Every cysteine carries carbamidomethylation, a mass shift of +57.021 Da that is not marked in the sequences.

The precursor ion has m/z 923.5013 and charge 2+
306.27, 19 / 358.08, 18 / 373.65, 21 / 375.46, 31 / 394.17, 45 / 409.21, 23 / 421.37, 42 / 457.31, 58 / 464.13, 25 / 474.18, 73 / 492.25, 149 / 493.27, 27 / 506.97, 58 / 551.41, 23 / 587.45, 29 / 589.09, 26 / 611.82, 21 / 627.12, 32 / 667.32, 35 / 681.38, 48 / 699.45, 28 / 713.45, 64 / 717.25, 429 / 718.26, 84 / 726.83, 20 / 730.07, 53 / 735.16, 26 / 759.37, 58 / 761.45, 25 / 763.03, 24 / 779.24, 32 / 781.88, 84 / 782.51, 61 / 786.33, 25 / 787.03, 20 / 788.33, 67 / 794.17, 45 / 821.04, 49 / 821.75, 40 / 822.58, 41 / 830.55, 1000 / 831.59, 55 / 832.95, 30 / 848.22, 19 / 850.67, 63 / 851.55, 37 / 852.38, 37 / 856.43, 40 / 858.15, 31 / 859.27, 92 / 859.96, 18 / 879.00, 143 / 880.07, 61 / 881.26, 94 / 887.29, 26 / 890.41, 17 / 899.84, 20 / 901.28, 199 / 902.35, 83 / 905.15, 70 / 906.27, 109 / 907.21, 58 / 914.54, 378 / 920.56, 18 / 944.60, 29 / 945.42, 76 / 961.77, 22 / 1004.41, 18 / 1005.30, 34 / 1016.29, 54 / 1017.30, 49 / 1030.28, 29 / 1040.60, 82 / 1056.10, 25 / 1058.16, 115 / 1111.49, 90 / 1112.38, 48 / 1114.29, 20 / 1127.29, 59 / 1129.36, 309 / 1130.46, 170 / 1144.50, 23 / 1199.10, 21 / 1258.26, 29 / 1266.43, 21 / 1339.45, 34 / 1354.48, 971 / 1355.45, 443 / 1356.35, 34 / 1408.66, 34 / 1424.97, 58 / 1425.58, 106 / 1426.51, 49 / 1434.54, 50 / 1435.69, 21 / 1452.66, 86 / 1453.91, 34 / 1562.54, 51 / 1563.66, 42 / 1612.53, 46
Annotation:
394.17 y3
464.13 a5
474.18 b5-H2O
492.25 b5
493.27 b5 iso1
506.97 y4
589.09 b6
717.25 y6
718.26 y6 iso1
781.88 y14++
788.33 y7
830.55 y15++
901.28 y8
902.35 y8 iso1
914.54 parent-H2O++
945.42 b9
1016.29 y9
1040.60 b10-H2O
1058.16 b10
1111.49 b11-H2O
1129.36 b11
1130.46 b11 iso1
1144.50 y10
1339.45 b13
1354.48 y12
1355.45 y12 iso1
1408.66 y13-NH3
1425.58 y13
1426.51 y13 iso1
1452.66 b14
Sequence: VSPHAPLQDLAPIICSK 0.99
Molecular formula: C82H136N22O24S
Theoretical neutral mass: 1844.9819 Da
Bond coverage: 12 of 16
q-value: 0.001
Protein's organism: Mus musculus
Neutral mass: 1844.988 Da

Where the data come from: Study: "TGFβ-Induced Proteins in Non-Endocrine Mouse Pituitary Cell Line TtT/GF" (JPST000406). The specimen is from Mus musculus. Experimental condition: strain: TtT/GF; material: cultured cells; silac mix: vehicle (light) and SB431542 TGFβ receptor I inhibitor (heavy); fraction: fraction 15. Enzyme: trypsin. Data acquired on LTQ Orbitrap. Expect fragment mass errors of up to 0.5 m/z.